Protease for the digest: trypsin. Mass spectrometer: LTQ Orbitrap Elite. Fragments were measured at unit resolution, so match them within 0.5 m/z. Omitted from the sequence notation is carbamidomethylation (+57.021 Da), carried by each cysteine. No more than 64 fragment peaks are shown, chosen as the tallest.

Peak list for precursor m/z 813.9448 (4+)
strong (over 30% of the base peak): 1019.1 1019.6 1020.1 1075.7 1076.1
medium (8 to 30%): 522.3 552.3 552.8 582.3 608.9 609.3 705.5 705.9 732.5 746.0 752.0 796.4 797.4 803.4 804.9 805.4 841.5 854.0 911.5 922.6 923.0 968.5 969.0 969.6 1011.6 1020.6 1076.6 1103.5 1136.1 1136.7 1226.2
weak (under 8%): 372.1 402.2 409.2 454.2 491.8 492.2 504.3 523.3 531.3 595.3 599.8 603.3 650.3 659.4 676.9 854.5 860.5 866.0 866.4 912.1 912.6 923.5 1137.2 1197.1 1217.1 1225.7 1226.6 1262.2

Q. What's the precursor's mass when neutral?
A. Using (m/z − 1.00728) × 4, the mass is 3251.750 Da.

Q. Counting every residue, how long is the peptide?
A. It has 31 residues.

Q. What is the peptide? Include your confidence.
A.
1. HTAVIPIAGDQITNDIALGLRTPPAEAEQIK, very strong

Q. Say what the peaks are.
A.
y19++: 1019.1
y20++: 1075.7
b5: 522.3
y13++: 705.5
y15++: 797.4
b12++: 608.9
b8: 803.4
b7: 732.5
y18++: 968.5
y17++ or y26+++: 911.5
b11++: 552.3
b18++: 922.6
y16++: 854.0
b11: 1103.5
b22++: 1136.1
b17++: 866.0
y23++: 1225.7
b9: 860.5
y12++: 676.9
b4: 409.2
y9++: 491.8
b5-H2O: 504.3
b13++: 659.4
y22++: 1197.1
b5 isotope: 523.3

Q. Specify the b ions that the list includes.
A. b4, b5, b7, b8, b9, b11, b12, b13, b17, b18 and b22.